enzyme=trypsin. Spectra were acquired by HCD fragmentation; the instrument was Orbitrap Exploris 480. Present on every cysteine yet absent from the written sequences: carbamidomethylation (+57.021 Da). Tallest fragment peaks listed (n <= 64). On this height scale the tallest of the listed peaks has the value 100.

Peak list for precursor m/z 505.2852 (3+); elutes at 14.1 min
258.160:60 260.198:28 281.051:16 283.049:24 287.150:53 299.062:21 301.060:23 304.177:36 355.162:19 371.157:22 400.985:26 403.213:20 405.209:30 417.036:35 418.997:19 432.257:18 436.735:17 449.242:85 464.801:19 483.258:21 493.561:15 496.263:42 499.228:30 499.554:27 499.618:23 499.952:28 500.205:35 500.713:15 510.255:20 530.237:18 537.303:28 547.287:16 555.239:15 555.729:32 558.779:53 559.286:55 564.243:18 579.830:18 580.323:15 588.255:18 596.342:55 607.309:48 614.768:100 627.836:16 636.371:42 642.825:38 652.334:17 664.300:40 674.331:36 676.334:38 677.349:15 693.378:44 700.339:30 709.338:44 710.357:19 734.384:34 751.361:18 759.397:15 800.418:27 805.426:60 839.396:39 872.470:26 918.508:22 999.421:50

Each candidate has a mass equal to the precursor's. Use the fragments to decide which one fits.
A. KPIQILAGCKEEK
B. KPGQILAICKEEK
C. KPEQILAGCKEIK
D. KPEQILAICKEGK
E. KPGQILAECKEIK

C

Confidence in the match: 0.99
Fragment annotation:
y2 260.198
y7++ 403.213
b4 483.258
prec-NH3+++ 499.618
prec-NH3+++ isotope 499.952
y10++ 580.323
b5 596.342
b11++ 627.836
y12++ 693.378
y6 734.384
y7 805.426
y8 918.508
Probable second peptide in the scan: WVTQCYEDKER/3 at m/z 505.23, with y3 432.257, y4 547.287, y6 839.396, y7 999.421